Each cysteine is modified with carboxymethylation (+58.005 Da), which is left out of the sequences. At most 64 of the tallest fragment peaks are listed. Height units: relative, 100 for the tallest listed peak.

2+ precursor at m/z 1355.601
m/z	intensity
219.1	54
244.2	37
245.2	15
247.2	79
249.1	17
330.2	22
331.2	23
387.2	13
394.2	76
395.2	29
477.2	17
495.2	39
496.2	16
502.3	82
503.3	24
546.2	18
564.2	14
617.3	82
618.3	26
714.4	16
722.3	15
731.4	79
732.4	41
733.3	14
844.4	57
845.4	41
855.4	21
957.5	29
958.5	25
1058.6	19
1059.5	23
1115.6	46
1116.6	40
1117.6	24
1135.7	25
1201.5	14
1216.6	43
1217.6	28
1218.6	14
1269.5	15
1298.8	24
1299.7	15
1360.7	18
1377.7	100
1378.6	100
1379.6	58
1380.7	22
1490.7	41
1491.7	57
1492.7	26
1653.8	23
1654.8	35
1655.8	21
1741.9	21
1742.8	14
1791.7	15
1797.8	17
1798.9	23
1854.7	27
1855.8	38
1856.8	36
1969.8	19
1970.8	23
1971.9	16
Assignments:
y2 244.2
y3 331.2
y5 502.3
y6 617.3
y7 732.4
y8 845.4
y9 958.5
y10 1059.5
y11 1116.6
y12 1217.6
y13 1378.6
y14 1491.7
y15 1654.8
y16 1741.9
y17 1798.9
y18 1855.8
y19 1970.8
b2 247.2
b3 394.2
b4 495.2
b8 855.4
y7-H2O 714.4
y13-H2O 1360.7
b4-H2O 477.2
b5-H2O 564.2
b7-H2O 722.3
b12-H2O 1201.5
a2 219.1
b4 M+1 496.2
y5 M+1 503.3
y6 M+1 618.3
y7 M+1 733.3
y11 M+1 1117.6
y12 M+1 1218.6
y13 M+1 1379.6
y14 M+1 1492.7
y15 M+1 1655.8
y16 M+1 1742.8
y18 M+1 1856.8
y19 M+1 1971.9
Peptide matches:
  M[+15.9949]VFTSSADGGSYICTGTLLN[+0.9840]N[+0.9840]GNSPK (65%)
  M[+15.9949]VFTSSADGGSYICTGTLLNN[+0.9840]GNSPK isolated at M+1 (15%)
  M[+15.9949]VFTSSADGGSYICTGTLLNN[+0.9840]GN[+0.9840]SPK (5%)

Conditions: Digestion was done with trypsin. Instrument = Orbitrap Fusion Lumos; fragmentation = HCD. Fragment masses are of low resolution, good to about 0.5 m/z.